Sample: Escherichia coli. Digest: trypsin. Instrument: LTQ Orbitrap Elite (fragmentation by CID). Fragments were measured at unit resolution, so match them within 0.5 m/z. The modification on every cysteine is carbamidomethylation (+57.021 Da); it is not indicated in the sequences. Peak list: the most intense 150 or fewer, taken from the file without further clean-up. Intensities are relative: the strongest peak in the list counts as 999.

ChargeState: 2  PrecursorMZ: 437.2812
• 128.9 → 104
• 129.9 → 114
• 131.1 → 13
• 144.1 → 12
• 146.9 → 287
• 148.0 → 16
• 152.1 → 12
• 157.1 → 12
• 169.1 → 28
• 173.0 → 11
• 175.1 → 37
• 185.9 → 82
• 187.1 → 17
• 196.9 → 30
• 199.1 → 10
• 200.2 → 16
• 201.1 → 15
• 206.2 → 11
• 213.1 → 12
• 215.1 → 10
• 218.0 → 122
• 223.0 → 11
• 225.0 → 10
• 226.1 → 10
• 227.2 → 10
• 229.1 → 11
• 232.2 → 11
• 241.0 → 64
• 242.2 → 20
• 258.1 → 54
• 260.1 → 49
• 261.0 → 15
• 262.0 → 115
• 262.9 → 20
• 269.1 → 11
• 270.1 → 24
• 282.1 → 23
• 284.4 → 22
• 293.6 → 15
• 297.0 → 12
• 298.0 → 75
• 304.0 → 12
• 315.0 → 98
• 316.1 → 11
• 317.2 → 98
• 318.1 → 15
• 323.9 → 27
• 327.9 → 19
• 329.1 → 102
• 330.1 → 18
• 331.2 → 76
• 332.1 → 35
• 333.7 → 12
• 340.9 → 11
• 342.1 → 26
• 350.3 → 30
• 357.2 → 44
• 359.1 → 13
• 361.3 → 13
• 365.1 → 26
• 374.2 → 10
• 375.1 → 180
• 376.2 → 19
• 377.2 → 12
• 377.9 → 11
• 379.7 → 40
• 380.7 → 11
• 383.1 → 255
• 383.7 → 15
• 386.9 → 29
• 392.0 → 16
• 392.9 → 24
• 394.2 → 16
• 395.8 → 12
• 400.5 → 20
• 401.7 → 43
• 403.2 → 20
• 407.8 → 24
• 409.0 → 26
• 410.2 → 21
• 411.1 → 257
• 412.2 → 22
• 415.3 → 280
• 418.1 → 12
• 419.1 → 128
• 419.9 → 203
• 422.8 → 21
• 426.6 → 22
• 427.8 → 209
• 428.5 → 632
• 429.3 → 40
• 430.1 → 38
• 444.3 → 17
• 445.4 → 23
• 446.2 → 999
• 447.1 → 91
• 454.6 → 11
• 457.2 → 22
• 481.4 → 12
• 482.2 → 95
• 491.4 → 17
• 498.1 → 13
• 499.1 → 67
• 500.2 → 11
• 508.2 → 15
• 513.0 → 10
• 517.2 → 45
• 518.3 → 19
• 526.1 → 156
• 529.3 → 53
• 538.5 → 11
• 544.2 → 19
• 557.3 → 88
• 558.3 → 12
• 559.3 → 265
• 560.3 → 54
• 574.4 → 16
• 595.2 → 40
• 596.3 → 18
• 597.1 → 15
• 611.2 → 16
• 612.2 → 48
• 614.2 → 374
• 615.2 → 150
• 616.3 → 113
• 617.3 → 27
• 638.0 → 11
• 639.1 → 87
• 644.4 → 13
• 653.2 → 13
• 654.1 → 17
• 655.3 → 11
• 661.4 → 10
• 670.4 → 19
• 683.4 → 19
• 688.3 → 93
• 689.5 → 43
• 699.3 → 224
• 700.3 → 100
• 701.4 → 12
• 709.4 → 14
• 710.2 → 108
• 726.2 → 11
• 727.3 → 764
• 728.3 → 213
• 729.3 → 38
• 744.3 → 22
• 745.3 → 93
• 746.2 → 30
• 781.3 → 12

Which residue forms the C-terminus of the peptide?
K = lysine.

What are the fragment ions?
{"727.3": "b7", "428.5": "p-H2O 2+", "614.2": "b6", "146.9": "y1", "728.3": "b7 M+1", "615.2": "b6 M+1", "129.9": "y1-NH3", "128.9": "y1-H2O", "329.1": "a3", "317.2": "y3", "557.3": "b5", "499.1": "y5-H2O", "241.0": "b2-NH3", "258.1": "b2", "260.1": "y2", "517.2": "y5", "357.2": "b3", "518.3": "y5 M+1", "558.3": "b5 M+1", "500.2": "y5-H2O M+1"}

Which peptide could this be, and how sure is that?
  TRVSLGLK (90%)
  KLSVAISR (5%)
Another sequence also explains some of the peaks.

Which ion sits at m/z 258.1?
Assignment for m/z 258.1: b2, i.e. the first 2 residues (TR), charge 1+.

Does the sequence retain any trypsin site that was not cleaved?
1 (after R2).

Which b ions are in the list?
b2, b3, b5, b6 and b7.

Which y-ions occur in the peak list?
y1, y2, y3 and y5.